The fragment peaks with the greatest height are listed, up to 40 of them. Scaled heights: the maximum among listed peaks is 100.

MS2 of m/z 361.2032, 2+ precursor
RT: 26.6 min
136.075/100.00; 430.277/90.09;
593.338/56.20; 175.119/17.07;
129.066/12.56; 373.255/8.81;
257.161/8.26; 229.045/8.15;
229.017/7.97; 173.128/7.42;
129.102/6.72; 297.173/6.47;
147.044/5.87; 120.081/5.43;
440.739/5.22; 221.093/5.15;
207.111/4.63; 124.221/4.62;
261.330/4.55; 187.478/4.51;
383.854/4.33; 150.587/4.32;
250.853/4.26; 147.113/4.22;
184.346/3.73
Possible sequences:
- GAYGVVR - strong
Molecular formula: C32H52N10O9; Monoisotopic mass: 720.3919 Da; Taxon: Homo sapiens; Measured neutral mass: 720.392 Da; Residues the ladder does not order: G1-A2
Assigned peaks: 136.075 [imm(Y)], 430.277 [y4], 593.338 [y5], 175.119 [y1], 129.066 [b2], 373.255 [y3], 257.161 [y2-NH3], 297.173 [y5++], 221.093 [int(YG)]

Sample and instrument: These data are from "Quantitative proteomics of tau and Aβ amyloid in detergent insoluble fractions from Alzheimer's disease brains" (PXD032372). The sample derives from Homo sapiens. Experimental condition: material: frontal cortex; clinical group: Alzheimer's disease. Digested with trypsin. How were the spectra acquired? On Orbitrap Eclipse, using HCD.